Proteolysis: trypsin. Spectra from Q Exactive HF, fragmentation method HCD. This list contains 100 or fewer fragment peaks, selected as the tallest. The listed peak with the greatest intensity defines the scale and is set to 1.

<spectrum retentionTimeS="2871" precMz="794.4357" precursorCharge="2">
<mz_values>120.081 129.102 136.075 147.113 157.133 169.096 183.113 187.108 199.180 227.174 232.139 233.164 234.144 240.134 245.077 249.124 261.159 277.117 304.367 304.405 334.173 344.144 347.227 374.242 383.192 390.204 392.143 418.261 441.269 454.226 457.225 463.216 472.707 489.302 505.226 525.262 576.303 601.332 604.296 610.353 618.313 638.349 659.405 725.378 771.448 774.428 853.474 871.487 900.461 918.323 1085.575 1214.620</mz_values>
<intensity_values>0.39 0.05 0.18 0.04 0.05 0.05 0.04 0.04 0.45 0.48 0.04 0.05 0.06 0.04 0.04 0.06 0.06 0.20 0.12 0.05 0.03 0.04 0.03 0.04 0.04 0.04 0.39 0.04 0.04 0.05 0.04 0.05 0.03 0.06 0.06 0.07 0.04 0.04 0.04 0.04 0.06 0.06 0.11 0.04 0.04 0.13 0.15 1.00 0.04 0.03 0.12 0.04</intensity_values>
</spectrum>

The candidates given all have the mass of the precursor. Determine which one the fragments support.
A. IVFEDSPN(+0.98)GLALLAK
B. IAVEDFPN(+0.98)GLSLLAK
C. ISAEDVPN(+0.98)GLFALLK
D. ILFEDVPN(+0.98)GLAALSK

ILFEDVPN(+0.98)GLAALSK (D). Series b and y, matched ions: 2 for A, 1 for B, 1 for C and 13 for D.

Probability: 99%
Fragment annotation: imm. F (120.081); y1-18 (129.102); y1 (147.113); a2 (199.180); b2 (227.174); internal-LF-28 (233.164); y2 (234.144); internal-ED (245.077); internal-FE-28 (249.124); internal-LF (261.159); internal-FE (277.117); internal-EDV (344.144); y3 (347.227); b3 (374.242); internal-PN(+0.98)GL (383.192); internal-LFE (390.204); internal-FED (392.143); y4 (418.261); internal-PN(+0.98)GLA (454.226); y5 (489.302); internal-LFED (505.226); internal-PN(+0.98)GLAA (525.262); b5 (618.313); y7 (659.405); y8 (774.428); y9-18 (853.474); y9 (871.487); y11 (1085.575); y12 (1214.620)